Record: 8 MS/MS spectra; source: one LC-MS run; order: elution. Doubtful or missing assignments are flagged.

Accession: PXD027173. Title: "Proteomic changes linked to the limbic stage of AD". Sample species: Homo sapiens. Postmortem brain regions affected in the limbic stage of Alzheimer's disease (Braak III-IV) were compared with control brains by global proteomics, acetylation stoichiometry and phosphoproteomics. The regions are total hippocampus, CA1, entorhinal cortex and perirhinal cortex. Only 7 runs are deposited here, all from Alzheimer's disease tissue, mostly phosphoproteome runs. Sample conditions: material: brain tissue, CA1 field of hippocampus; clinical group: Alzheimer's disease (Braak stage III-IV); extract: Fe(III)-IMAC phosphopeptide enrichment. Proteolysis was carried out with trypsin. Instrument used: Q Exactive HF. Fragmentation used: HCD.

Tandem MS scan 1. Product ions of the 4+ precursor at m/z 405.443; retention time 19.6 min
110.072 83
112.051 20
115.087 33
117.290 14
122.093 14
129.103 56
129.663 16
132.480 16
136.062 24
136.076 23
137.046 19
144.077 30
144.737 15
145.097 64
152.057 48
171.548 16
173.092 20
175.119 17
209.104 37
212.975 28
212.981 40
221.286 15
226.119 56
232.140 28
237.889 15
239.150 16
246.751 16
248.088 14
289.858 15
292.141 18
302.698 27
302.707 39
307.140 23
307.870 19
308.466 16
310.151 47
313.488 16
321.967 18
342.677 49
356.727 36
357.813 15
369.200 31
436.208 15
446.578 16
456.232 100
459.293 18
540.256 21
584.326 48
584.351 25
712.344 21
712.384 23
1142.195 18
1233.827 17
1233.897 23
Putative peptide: TAHYGS(+79.97)LPQKSHGR, very likely
Formula: C66H104N23O23P | Monoisotopic mass: 1617.7413 Da | Explained intensity: 36% | Cleavages seen: 8 of 13 | Measured neutral mass: 1617.743 Da
Ion assignments: Imm-H at 110.072 | Imm-Y at 136.076 | a2 at 145.097 | b2 at 173.092 | y1 at 175.119 | y2 at 232.140 | b3-H2O at 292.141 | b3 at 310.151 | y3 at 369.200 | y4 at 456.232 | p³⁺ at 540.256 | y5 at 584.326 | b7-H3PO4 at 712.344 | y6 at 712.384

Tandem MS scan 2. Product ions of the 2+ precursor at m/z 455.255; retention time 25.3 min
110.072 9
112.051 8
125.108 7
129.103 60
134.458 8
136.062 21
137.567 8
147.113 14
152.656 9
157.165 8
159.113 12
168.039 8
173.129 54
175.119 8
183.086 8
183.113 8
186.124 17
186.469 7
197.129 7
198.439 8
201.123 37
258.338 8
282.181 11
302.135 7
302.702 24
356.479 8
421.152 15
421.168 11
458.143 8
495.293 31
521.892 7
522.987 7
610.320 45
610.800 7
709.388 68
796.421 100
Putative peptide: LSVDYGKK, very likely
Formula: C41H68N10O13 | Monoisotopic mass: 908.4967 Da | Explained intensity: 66% | Cleavages seen: 5 of 7 | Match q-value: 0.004 | Measured neutral mass: 908.495 Da
Ion assignments: y1-H2O at 129.103 | y1 at 147.113 | a2 at 173.129 | b2-H2O at 183.113 | GK internal at 186.124 | b2 at 201.123 | b3-H2O at 282.181 | SVD internal at 302.135 | y4 at 495.293 | y5 at 610.320 | y6 at 709.388 | y7 at 796.421

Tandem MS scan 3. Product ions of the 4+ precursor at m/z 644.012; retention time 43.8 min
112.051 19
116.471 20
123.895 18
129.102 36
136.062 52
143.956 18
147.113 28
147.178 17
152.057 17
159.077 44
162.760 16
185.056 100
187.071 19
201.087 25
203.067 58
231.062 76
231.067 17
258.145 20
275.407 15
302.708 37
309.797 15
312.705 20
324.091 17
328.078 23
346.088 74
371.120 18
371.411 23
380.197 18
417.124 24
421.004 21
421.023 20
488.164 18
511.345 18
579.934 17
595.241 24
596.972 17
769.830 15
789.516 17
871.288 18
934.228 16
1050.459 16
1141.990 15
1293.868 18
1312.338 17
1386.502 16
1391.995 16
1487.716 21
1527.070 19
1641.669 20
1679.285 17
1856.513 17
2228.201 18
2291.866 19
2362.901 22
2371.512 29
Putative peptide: DDDAETGLT(+79.97)DGEEKEEPKEEEK, toss-up / DDDAET(+79.97)GLTDGEEKEEPKEEEK, long shot
The fragments leave the site open.
Measured neutral mass: 2572.019 Da
Ion assignments, assuming the first: y1-H2O at 129.102 | y1 at 147.113 | a2 at 203.067 | b2 at 231.062 | y2-H2O at 258.145 | b3-H2O at 328.078 | b3 at 346.088 | y6²⁺ at 380.197 | b4 at 417.124

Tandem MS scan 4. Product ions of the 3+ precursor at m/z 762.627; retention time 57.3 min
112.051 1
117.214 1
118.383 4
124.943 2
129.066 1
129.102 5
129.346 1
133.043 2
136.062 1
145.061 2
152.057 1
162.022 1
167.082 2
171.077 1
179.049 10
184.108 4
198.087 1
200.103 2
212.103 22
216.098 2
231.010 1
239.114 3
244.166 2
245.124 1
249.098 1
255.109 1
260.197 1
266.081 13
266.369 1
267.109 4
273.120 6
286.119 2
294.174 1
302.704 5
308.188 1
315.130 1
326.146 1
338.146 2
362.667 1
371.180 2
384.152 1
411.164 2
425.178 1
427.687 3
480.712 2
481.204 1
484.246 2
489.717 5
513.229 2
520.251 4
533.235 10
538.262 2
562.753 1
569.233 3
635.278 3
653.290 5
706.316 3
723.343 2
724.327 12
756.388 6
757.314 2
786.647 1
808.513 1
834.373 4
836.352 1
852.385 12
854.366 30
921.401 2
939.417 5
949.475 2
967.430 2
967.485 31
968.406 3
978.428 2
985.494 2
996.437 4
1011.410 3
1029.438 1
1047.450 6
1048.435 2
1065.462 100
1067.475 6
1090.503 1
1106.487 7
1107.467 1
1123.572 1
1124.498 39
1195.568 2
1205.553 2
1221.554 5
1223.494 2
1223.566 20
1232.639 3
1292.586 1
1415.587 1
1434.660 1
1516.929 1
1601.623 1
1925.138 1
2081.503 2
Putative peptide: NM(+15.99)GGPY(+79.97)GGGNYGPGGSGGSGGYGGR, toss-up / NM(+15.99)GGPYGGGNY(+79.97)GPGGSGGSGGYGGR, long shot
The fragments leave the site open.
Measured neutral mass: 2284.859 Da
Ion assignments, assuming the first: b2-CH4SO at 198.087 | y10²⁺ at 427.687 | y13²⁺ at 533.235 | y7-H2O at 635.278 | y7 at 653.290 | y18²⁺ at 757.314 | y10-H2O at 836.352 | y10 at 854.366 | y12 at 968.406 | y13-H2O at 1047.450 | y13-NH3 at 1048.435 | y13 at 1065.462

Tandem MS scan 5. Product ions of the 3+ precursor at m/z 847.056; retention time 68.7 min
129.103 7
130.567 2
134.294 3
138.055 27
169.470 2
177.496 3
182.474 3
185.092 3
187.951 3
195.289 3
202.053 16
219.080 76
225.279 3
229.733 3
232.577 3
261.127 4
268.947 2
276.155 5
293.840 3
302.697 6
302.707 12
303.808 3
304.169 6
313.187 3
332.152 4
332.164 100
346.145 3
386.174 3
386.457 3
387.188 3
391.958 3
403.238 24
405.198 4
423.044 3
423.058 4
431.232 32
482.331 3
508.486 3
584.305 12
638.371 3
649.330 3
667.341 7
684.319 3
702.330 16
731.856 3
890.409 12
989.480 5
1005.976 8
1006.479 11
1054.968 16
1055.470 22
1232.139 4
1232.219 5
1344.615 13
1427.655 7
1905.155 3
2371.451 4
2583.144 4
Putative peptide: AM(+15.99)IVPSS(+79.97)PSKTPEEVSTPAEEEK, long shot / AM(+15.99)IVPSSPSKT(+79.97)PEEVSTPAEEEK, long shot / AM(+15.99)IVPSSPS(+79.97)KTPEEVSTPAEEEK, long shot / AM(+15.99)IVPS(+79.97)SPSKTPEEVSTPAEEEK, long shot
The fragments leave the site open.
Measured neutral mass: 2538.146 Da
Ion assignments, assuming the first: y1-H2O at 129.103 | PS internal at 185.092 | b2 at 219.080 | M(+15.99)I internal at 261.127 | y2 at 276.155 | a3 at 304.169 | PSK internal at 313.187 | b3 at 332.164 | y3-H2O at 387.188 | a4 at 403.238 | y3 at 405.198 | b4 at 431.232 | y6-H2O at 684.319 | y6 at 702.330 | y8 at 890.409 | y9 at 989.480 | y19-H3PO4²⁺ at 1005.976 | y19-H3PO4²⁺ M+1 at 1006.479 | y19²⁺ at 1054.968 | y19²⁺ M+1 at 1055.470 | y12 at 1344.615 | y13-H2O at 1427.655

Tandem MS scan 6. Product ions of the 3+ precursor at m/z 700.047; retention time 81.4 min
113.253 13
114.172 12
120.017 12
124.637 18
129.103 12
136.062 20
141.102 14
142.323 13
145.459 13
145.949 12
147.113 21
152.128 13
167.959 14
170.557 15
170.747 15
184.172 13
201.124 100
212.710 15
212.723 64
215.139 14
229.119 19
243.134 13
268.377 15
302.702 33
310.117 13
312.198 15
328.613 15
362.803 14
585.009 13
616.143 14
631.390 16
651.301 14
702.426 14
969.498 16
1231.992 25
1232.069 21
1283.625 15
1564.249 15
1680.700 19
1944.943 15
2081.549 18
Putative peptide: LEVERDNLAQDLATVRQK, very likely
Formula: C88H152N28O31 | Monoisotopic mass: 2097.1178 Da | Explained intensity: 16% | Cleavages seen: 6 of 17 | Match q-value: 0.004 | Measured neutral mass: 2097.119 Da
Ion assignments: y1-H2O at 129.103 | y1 at 147.113 | a2 at 215.139 | b2 at 243.134 | y5 at 631.390 | y6 at 702.426 | b8 at 969.498 | b11 at 1283.625

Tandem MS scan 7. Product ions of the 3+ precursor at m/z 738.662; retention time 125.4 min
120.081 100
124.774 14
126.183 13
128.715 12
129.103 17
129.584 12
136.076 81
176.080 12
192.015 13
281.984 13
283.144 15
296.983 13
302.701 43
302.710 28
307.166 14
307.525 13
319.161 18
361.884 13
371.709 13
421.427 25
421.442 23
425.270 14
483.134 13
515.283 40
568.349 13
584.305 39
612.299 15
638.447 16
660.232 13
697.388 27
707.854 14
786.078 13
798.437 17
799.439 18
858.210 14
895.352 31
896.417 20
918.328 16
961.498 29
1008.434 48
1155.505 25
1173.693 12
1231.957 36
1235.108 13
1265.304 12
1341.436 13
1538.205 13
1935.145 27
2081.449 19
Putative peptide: DKPM(+15.99)YDEIFYTLS(+79.97)PVDGK, very likely
Formula: C97H145N20O35PS | Monoisotopic mass: 2212.9640 Da | Explained intensity: 45% | Cleavages seen: 6 of 17 | Measured neutral mass: 2212.964 Da
Ion assignments: Imm-F at 120.081 | y1-H2O at 129.103 | Imm-Y at 136.076 | y3 at 319.161 | y5 at 515.283 | y6-H3PO4 at 584.305 | y7-H3PO4 at 697.388 | y8-H3PO4 at 798.437 | b7 at 895.352 | y8 at 896.417 | y9-H3PO4 at 961.498 | b8 at 1008.434 | b9 at 1155.505

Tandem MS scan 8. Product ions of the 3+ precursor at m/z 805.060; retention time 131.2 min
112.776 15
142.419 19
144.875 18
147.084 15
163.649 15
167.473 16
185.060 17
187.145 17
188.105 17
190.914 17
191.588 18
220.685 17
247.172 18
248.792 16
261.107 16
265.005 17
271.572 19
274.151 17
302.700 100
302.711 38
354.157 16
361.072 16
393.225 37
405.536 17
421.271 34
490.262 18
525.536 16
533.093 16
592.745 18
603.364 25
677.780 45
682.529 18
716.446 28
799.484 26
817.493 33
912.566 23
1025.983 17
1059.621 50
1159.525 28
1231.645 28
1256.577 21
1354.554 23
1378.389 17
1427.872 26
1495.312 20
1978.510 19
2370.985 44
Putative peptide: AAHLPLLTIEPPSDS(+79.97)SVDLSDR, toss-up / AAHLPLLTIEPPSDSS(+79.97)VDLSDR, toss-up / AAHLPLLTIEPPS(+79.97)DSSVDLSDR, long shot
The fragments leave the site open.
Measured neutral mass: 2412.158 Da
Ion assignments, assuming the first: b4 at 393.225 | y4 at 490.262 | b6 at 603.364 | y12²⁺ at 677.780 | b7 at 716.446 | b8-H2O at 799.484 | b8 at 817.493 | b9-H2O at 912.566 | b10 at 1059.621 | y11-H3PO4 at 1159.525 | y12-H3PO4 at 1256.577 | y12 at 1354.554